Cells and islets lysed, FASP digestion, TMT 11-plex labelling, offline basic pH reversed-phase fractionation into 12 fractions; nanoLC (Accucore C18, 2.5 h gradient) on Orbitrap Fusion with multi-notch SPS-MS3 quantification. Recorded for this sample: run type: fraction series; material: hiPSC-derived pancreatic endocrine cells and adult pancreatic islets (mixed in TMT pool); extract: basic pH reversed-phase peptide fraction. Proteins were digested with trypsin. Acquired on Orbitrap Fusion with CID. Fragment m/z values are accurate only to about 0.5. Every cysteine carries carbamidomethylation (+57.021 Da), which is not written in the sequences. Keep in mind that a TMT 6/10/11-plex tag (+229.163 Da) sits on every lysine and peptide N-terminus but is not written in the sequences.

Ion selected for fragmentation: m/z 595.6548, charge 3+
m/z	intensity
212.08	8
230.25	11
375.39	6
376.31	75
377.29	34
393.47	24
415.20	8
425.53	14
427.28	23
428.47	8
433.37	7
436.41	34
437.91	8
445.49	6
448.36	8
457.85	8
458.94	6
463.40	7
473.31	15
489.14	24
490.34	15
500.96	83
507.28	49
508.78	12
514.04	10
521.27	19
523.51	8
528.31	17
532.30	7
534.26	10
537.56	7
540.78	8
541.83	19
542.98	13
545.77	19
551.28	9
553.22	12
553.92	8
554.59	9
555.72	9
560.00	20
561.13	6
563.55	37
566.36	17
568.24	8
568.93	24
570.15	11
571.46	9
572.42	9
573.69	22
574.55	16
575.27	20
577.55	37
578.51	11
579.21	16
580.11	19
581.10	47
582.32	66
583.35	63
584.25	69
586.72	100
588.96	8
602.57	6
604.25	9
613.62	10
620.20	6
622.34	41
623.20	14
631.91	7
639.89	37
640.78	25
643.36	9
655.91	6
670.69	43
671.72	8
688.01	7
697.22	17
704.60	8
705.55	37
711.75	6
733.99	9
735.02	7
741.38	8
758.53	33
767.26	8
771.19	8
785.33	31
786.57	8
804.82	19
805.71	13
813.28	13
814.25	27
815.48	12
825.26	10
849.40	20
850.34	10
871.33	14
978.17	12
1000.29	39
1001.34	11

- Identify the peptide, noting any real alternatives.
  QLASELEYDMK
ID confidence: firm, 99%

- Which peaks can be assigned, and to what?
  {"y1+ +K": 376.31, "y2+ +M": 507.28, "y3+ +D": 622.34, "y4+ +Y": 785.33, "y5++ +E": 457.85, "b5+": 758.53, "b6++ +L": 436.41, "b7++ +E": 500.96, "b8++ +Y": 582.32, "b9++ +D": 639.89, "b10++ +M": 705.55, "b5-NH3+": 741.38, "y3+ iso1": 623.20}

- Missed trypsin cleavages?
  It has none.